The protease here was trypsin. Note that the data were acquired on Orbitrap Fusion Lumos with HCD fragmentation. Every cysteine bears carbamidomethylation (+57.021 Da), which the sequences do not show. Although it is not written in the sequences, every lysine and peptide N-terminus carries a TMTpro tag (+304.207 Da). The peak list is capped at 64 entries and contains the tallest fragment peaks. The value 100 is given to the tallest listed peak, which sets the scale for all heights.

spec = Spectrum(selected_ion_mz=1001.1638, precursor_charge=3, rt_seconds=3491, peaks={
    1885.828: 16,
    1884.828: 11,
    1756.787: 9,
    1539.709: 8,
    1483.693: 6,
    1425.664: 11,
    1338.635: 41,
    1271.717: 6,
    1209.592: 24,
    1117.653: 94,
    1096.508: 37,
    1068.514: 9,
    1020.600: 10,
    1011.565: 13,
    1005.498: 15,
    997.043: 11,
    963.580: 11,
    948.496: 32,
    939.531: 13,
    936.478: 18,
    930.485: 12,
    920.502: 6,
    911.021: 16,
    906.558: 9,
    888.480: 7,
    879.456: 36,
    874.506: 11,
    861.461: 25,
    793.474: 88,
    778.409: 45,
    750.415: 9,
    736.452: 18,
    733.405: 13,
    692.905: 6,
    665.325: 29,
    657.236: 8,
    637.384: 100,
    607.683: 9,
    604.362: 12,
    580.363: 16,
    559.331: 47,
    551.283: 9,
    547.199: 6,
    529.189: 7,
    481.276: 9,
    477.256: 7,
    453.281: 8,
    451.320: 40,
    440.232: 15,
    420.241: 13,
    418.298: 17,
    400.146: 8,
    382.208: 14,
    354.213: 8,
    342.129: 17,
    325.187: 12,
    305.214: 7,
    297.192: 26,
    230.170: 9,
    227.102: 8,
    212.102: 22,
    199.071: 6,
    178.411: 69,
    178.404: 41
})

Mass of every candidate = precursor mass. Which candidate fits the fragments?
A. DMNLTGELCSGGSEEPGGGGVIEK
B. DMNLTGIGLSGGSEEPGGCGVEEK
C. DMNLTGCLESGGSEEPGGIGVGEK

Option C. Tally of matched b and y ions: 17 for A, 8 for B and 22 for C.

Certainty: very high, 99%
Matched peaks: 451.320 y(1); 580.363 y(2); 637.384 y(3); 736.452 y(4); 793.474 y(5); 906.558 y(6); 963.580 y(7); 1020.600 y(8); 1117.653 y(9); 559.331 y(9)^2+; 420.241 b(1); 551.283 b(2); 665.325 b(3); 778.409 b(4); 879.456 b(5); 936.478 b(6); 1096.508 b(7); 1209.592 b(8); 1338.635 b(9); 1425.664 b(10); 1539.709 b(12); 1884.828 b(15); 750.415 a(4); 1068.514 a(7); 212.102 internal PGG; 227.102 internal EP; 325.187 internal PGGI; 382.208 internal PGGIG; 481.276 internal PGGIGV; 305.214 tag ion; 1885.828 b(15) isotope